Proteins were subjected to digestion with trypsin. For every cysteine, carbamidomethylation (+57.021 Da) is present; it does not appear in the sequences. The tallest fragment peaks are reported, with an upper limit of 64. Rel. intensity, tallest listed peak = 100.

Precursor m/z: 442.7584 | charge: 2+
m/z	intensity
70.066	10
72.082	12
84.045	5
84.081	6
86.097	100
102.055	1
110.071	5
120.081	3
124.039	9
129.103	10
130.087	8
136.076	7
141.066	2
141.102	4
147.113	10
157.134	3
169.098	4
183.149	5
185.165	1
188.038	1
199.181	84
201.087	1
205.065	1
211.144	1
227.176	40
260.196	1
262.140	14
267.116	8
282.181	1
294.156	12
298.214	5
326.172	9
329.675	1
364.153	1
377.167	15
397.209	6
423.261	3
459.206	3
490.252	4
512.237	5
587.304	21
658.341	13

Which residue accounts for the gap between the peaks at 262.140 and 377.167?
The match is aspartate (D): gap 115.027, residue mass 115.027.

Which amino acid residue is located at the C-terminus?
Lysine [K].

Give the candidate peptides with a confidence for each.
{"LLAPIDDK": "confident, 99%"}

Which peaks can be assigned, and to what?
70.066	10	immonium P
72.082	12	none
84.045	5	none
84.081	6	immonium K-NH3
86.097	100	immonium L/I
102.055	1	none
110.071	5	none
120.081	3	none
124.039	9	none
129.103	10	y_1-H2O
130.087	8	y_1-NH3
136.076	7	none
141.066	2	none
141.102	4	internal AP-CO
147.113	10	y_1
157.134	3	none
169.098	4	internal AP
183.149	5	internal PI-CO
185.165	1	none
188.038	1	none
199.181	84	a_2
201.087	1	none
205.065	1	none
211.144	1	internal PI
227.176	40	b_2
260.196	1	none
262.140	14	y_2
267.116	8	none
282.181	1	internal LAP
294.156	12	y_5^2
298.214	5	b_3
326.172	9	internal PID
329.675	1	y_6^2
364.153	1	none
377.167	15	y_3
397.209	6	internal APID
423.261	3	none
459.206	3	none
490.252	4	y_4
512.237	5	none
587.304	21	y_5
658.341	13	y_6

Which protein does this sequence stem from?
Acriflavin resistance protein (B0X41_04870, A0AB36KC38, Helicobacter pylori), residues 1009 to 1016; number of other genes with the same peptide: 28.